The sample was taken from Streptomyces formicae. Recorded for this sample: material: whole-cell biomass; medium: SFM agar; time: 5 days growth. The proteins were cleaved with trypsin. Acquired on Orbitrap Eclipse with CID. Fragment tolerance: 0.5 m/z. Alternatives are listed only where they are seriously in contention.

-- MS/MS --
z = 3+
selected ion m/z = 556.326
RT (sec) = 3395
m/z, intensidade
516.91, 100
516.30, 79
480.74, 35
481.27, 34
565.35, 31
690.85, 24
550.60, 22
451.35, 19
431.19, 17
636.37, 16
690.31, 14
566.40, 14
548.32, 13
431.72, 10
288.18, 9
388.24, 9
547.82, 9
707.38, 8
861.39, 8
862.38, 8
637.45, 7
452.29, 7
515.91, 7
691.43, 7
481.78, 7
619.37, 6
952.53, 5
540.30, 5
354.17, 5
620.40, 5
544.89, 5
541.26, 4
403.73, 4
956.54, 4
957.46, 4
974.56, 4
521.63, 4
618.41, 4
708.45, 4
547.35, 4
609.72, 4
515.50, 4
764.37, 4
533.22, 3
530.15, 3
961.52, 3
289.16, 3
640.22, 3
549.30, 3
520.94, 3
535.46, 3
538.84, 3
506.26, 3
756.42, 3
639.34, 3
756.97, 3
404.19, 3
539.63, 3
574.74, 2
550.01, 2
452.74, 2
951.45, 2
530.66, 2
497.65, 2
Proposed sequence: (tmtpro)-EAADAVVAANK(tmtpro)
Probability correct: 0.99
Chemical formula: C60[13C]14H125N15[15N]4O23
Calculated mass: 1665.9547 Da
Intensity explained: 48%
Protein: Secreted protein (KY5_4572c, A0A291QCS6)
Position in protein: 239-249
Taxon: Streptomyces formicae
Observed mass: 1665.956 Da
Order not fixed by the main ion series: E1-V6
Peak labels:
m/z 403.73: y5++
m/z 431.19: b6++
m/z 451.35: y1
m/z 452.29: y1 13C
m/z 480.74: b7++
m/z 516.30: b8++
m/z 547.35: y2-H2O
m/z 548.32: a3 or y2-NH3
m/z 550.60: precursor-H2O+++
m/z 565.35: y2
m/z 566.40: y2 13C
m/z 618.41: y3-H2O
m/z 619.37: y3-NH3
m/z 636.37: y3
m/z 637.45: y3 13C
m/z 690.31: y4-NH3
m/z 707.38: y4
m/z 708.45: y4 13C
m/z 861.39: b6